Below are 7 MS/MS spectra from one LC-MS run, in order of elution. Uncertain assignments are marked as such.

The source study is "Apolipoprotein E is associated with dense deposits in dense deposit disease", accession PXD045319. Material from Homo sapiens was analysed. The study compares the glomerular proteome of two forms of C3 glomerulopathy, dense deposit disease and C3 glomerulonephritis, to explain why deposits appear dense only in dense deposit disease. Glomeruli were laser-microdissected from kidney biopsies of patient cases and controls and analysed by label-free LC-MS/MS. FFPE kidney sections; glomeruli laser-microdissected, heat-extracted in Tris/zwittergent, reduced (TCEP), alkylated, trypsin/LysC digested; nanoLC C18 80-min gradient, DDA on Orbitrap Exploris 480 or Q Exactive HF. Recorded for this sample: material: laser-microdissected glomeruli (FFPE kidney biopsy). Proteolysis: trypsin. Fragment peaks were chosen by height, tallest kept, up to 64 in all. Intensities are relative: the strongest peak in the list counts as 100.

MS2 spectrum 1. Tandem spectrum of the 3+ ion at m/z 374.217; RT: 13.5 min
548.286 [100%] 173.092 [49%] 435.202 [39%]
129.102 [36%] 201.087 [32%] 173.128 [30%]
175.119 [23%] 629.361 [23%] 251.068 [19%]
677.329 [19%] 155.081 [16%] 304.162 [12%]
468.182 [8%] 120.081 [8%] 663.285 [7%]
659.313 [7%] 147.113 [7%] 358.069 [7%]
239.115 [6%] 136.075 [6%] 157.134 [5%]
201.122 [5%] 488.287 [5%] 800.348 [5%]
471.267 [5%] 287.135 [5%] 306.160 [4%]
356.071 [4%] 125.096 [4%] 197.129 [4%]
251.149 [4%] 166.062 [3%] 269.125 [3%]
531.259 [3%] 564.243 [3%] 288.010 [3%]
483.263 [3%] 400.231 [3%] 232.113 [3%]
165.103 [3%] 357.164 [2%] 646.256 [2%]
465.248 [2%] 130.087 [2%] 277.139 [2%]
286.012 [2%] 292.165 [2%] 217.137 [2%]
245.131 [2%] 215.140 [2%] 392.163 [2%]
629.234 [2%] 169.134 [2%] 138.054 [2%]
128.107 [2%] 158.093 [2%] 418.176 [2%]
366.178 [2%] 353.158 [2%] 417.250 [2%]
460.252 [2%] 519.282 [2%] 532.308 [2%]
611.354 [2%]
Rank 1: no confident match

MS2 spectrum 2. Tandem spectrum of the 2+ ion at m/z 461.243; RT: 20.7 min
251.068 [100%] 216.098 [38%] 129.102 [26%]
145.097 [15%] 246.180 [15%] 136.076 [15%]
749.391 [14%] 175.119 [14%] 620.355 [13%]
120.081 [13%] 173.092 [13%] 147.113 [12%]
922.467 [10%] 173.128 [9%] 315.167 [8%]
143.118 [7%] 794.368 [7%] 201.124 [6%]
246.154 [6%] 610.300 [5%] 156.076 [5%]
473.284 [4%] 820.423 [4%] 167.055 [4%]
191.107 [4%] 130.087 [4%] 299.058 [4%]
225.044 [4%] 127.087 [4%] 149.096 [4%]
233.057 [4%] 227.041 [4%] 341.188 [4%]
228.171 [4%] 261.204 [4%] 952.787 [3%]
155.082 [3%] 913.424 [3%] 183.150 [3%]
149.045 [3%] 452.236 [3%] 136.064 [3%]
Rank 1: TAEFQVAR
Certainty: 99%
Close rivals: nothing close
Explained peaks: y1 = 175.12; y2 = 246.15; y4 = 473.28; y5 = 620.36; y6 = 749.39; y7 = 820.42; b2 = 173.09; b2-H2O = 155.08; a2 = 145.10; precursor-H2O^2 = 452.24; immonium F = 120.08

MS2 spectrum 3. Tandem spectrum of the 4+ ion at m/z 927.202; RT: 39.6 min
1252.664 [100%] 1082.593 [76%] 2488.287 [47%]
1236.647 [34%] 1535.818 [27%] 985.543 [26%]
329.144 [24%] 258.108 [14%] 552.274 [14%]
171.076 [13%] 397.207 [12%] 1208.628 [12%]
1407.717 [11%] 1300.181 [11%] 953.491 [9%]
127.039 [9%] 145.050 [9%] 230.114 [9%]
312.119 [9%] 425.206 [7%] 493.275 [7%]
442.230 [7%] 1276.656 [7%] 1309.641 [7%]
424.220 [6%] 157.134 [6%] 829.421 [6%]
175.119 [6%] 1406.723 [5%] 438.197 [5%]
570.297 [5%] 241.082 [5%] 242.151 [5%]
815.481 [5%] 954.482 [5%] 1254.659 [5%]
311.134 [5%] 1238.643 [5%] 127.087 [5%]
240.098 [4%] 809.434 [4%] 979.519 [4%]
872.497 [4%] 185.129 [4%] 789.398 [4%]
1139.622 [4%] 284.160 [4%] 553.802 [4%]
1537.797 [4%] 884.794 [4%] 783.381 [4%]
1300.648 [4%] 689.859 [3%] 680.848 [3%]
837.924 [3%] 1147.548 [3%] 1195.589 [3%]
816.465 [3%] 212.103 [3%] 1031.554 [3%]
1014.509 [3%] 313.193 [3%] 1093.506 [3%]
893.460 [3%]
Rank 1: not identified

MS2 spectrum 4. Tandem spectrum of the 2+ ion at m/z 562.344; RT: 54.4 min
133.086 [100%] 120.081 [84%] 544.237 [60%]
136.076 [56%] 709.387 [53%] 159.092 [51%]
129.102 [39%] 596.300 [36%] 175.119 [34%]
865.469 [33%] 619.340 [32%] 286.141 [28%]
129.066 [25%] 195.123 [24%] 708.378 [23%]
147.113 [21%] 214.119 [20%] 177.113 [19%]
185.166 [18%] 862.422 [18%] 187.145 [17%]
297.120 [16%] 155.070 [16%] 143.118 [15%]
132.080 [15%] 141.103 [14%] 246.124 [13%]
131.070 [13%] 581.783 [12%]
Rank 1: not identified

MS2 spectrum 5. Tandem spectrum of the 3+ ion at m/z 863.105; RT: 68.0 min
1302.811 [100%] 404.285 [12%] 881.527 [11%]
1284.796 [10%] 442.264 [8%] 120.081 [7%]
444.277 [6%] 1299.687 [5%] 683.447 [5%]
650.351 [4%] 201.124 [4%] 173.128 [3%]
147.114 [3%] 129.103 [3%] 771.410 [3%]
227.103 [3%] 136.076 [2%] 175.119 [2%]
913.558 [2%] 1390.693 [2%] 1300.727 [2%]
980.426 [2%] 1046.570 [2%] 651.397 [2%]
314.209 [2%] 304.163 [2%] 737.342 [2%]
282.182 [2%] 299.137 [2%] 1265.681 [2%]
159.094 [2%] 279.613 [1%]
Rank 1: SILIDESTQATEPEC[+57.0215]MVPVVLGAK
Certainty: 90%
Close rivals: nothing close
Explained peaks: y1 = 147.11; y7 = 683.45; y9 = 913.56; y12 = 1299.69; y12^2 = 650.35; b2 = 201.12; b3 = 314.21; y1-H2O = 129.10; a2 = 173.13

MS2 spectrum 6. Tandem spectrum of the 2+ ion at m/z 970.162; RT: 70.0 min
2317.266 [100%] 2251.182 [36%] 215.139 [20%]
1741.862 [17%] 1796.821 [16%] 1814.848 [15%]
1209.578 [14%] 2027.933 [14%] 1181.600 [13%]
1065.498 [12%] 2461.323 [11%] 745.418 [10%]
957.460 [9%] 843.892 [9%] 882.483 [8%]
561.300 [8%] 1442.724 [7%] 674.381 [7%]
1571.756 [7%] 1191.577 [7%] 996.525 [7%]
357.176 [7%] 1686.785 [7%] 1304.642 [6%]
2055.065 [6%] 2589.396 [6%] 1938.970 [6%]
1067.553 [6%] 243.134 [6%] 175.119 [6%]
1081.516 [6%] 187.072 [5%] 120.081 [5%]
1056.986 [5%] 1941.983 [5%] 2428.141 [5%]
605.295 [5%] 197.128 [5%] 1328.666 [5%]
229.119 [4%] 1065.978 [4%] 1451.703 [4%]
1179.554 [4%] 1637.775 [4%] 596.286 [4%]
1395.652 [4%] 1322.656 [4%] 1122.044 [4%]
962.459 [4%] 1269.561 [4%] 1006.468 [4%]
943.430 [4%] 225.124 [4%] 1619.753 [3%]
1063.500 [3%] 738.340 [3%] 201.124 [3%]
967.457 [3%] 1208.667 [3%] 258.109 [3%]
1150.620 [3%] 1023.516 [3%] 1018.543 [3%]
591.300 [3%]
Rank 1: no reliable match
Part of the spectrum fits: EIGEATEHLTQLEADLTDVQDENFNANHALSGLER/4 at m/z 970.71, with y1 = 175.12; b2 = 243.13; y5 = 561.30; y6 = 674.38; y7 = 745.42; y8 = 882.48; y9 = 996.53; y10 = 1067.55; b10 = 1081.52; y11 = 1181.60; b11 = 1209.58; b12 = 1322.66; y12 = 1328.67; b13 = 1451.70; y14 = 1571.76; b15 = 1637.78; y15 = 1686.79; y16 = 1814.85

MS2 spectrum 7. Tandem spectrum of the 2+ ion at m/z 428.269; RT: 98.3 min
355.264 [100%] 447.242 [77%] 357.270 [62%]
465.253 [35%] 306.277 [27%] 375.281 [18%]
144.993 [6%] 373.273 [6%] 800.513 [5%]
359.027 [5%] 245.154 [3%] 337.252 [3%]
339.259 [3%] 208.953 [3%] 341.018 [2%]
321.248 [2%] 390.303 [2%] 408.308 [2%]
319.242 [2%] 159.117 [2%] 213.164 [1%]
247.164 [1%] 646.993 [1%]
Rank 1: no reliable match